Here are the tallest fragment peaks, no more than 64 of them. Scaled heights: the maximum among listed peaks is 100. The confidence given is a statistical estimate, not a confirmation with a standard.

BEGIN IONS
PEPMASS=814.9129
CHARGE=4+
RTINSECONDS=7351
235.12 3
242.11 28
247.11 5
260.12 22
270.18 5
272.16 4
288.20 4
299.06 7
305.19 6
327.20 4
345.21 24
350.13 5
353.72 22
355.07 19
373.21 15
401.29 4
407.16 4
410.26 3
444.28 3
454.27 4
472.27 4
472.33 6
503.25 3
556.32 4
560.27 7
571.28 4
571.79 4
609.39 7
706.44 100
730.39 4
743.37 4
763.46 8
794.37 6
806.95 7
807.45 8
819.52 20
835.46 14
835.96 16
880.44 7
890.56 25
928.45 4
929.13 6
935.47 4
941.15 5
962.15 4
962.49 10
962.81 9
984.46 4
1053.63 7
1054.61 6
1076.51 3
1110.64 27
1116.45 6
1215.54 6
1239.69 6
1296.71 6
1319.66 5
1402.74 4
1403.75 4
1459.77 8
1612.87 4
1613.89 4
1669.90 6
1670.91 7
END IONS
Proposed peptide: TTGIVM(ox)DSGDGVTHTVPIYE(cam)GYALPHAILR, probability 0.70
Matched peaks: 235.12: int PH | 242.11: b3-H2O | 247.11: int VM(ox) | 260.12: b3 | 270.18: int GIV | 272.16: int TGI | 288.20: y2 | 305.19: y5^2+ | 345.21: y6-NH3^2+ | 350.13: int YE(cam) | 353.72: y6^2+ | 373.21: b4 | 401.29: y3 | 407.16: int YE(cam)G | 410.26: y7^2+ | 444.28: a5 | 454.27: b5-H2O | 472.27: b5 | 560.27: int PIYE(cam) | 609.39: y5 | 706.44: y6 | 730.39: y12^2+ | 794.37: b16^2+ | 819.52: y7 | 835.46: y14^2+ | 835.96: y14^2+ isotope | 890.56: y8 | 929.13: y25^3+ | 962.15: y26^3+ | 962.49: y26^3+ isotope | 1053.63: y9 | 1110.64: y10 | 1296.71: y11 | 1319.66: y24^2+ | 1459.77: y12 | 1669.90: y14 | 1670.91: y14 isotope

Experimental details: The origin of the sample is Homo sapiens. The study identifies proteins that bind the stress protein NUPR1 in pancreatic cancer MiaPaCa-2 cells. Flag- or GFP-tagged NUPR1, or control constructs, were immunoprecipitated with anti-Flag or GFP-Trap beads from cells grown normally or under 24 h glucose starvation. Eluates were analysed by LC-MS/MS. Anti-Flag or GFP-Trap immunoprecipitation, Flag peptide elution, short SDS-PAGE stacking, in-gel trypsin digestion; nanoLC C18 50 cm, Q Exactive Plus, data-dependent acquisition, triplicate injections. Experimental condition: strain: MiaPaCa-2; material: cell lysate immunoprecipitate; genotype: Flag-NUPR1 overexpression; treatment: control (complete DMEM); time: 24 h; extract: anti-Flag immunoprecipitation. The sample was digested using trypsin. The instrument in this experiment was Q Exactive Plus; ions were fragmented by HCD.